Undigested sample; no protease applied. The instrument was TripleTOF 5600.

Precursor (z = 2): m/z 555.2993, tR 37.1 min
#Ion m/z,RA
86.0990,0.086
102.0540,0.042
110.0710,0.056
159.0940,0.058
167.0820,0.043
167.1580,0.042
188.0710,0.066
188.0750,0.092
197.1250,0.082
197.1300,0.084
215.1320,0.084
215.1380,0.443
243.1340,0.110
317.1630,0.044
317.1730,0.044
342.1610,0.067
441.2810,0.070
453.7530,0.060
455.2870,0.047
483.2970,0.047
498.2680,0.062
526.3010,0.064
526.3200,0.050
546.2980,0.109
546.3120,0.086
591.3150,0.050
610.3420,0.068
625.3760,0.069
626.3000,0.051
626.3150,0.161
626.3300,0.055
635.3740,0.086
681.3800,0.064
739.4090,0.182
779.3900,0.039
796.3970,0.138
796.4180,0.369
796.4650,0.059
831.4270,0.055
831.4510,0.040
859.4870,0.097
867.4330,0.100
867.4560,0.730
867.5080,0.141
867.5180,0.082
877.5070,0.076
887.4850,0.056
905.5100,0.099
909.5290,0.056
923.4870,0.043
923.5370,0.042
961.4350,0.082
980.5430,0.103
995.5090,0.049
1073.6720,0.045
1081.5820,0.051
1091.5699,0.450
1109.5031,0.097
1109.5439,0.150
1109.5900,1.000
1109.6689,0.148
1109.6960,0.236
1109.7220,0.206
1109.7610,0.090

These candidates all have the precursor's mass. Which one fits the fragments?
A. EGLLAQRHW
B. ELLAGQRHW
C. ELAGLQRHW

ELAGLQRHW, option C. Looking at matched b and y ions, we get 5 for A, 6 for B and 8 for C.

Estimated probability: 0.99
Fragment assignments: 1109.5900 [precursor+] | 867.4560 [y7+] | 215.1380 [a2+] | 796.4180 [y6+] | 739.4090 [y5+] | 626.3150 [y4+] | 243.1340 [b2+] | 546.2980 [precursor-H2O++] | 980.5430 [y8+] | 905.5100 [b8+] | 86.0990 [imm. L/I] | 342.1610 [y2+] | 159.0940 [imm. W] | 887.4850 [b8-H2O+] | 110.0710 [imm. H] | 102.0540 [a1+] | 779.3900 [y6-NH3+]